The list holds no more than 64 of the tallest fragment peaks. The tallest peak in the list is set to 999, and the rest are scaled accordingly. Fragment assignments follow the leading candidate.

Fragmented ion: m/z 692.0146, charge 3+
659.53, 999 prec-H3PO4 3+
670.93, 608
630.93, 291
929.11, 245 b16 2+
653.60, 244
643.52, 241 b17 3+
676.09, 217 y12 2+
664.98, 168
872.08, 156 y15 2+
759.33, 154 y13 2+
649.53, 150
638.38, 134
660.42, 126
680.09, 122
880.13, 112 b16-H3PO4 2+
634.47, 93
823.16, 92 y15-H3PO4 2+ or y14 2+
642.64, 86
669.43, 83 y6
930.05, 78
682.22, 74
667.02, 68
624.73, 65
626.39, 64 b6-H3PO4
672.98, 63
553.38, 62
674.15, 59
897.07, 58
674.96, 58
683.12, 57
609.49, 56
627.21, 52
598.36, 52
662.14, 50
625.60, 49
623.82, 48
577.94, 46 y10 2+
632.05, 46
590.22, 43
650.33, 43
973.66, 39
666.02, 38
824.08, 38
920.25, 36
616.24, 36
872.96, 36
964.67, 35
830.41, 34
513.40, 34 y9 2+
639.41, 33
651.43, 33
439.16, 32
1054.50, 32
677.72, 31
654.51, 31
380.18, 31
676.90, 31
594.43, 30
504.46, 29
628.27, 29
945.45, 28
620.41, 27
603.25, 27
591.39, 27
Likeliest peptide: SPM[Oxidation]PKS[Phospho]PVEEVKPKPEAK
Estimated confidence: fairly confident, 95%
Not ruled out: none close
Elemental formula: C88H149N22O31PS
Theoretical neutral mass: 2073.0217 Da
Intensity explained: 39%
Cleavages seen: 8 of 17
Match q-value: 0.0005
From protein: Neurofilament medium polypeptide (Nefm, P08553)
Residues: 605-622

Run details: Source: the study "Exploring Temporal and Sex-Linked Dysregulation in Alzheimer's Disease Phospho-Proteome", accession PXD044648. The sample analysed here came from Mus musculus. Conditions of this sample: material: hippocampus; time: 9 months of age; extract: TiO2-enriched phosphopeptides. Digestion was done with trypsin. Spectra were acquired by CID fragmentation; the instrument was LTQ Orbitrap Elite. Low-resolution MS/MS; allow 0.5 m/z on fragment masses.